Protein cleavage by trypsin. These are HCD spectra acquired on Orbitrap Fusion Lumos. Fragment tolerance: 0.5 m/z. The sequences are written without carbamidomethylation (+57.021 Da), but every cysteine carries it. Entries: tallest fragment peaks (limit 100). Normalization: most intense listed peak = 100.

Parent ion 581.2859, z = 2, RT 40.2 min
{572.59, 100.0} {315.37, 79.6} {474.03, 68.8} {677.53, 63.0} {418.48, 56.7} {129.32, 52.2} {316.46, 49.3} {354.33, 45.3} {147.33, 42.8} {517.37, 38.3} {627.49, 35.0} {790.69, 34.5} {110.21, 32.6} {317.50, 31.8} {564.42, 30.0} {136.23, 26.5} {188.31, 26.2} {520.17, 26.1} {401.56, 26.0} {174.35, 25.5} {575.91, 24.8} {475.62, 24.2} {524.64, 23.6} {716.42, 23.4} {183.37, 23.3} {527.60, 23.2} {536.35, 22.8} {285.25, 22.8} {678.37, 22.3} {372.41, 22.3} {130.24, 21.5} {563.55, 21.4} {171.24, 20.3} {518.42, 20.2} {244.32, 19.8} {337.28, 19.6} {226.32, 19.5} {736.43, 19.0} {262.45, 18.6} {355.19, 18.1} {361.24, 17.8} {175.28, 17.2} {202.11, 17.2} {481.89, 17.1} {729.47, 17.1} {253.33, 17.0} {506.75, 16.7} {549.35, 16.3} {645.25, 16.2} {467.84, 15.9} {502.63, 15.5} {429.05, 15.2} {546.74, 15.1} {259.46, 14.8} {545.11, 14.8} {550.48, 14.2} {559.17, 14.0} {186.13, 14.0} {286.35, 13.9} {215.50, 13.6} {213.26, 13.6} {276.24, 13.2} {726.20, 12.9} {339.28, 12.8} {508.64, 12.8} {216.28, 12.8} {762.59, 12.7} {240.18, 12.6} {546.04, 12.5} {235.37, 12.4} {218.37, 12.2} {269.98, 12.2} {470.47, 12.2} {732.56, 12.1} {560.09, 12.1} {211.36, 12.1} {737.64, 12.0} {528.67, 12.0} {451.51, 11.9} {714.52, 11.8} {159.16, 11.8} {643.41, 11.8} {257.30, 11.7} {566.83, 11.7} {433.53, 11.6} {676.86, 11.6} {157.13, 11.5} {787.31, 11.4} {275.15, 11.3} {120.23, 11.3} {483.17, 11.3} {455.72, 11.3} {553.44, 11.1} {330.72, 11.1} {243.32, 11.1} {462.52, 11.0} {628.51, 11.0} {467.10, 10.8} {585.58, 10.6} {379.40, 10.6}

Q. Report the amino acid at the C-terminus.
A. Residue: arginine (R).

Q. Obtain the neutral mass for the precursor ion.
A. Evaluating 2 × (m/z − 1.00728) gives 1160.557 Da.

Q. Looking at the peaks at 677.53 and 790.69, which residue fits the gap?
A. A difference of 113.16 is observed; it matches leucine or isoleucine (L/I), residue mass 113.08.

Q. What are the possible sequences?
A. ENQICVGVSR
P(correct): 99%

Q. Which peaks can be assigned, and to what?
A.
- parent-H2O 2+, 572.59
- y6, 677.53
- y4, 418.48
- b3-H2O, 354.33
- y5, 517.37
- b5-H2O, 627.49
- y7, 790.69
- y6 iso1, 678.37
- b3, 372.41
- b2, 244.32
- b2-H2O, 226.32
- y2, 262.45
- b5-H2O iso1, 628.51

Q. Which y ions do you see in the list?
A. y2, y4, y5, y6 and y7.

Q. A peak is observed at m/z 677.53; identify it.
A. m/z 677.53 represents y6, namely the last 6 residues (CVGVSR), charge 1+.

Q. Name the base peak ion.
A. Peak at m/z 572.59, assigned parent-H2O 2+: the whole peptide after loss of water.

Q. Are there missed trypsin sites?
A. No missed sites.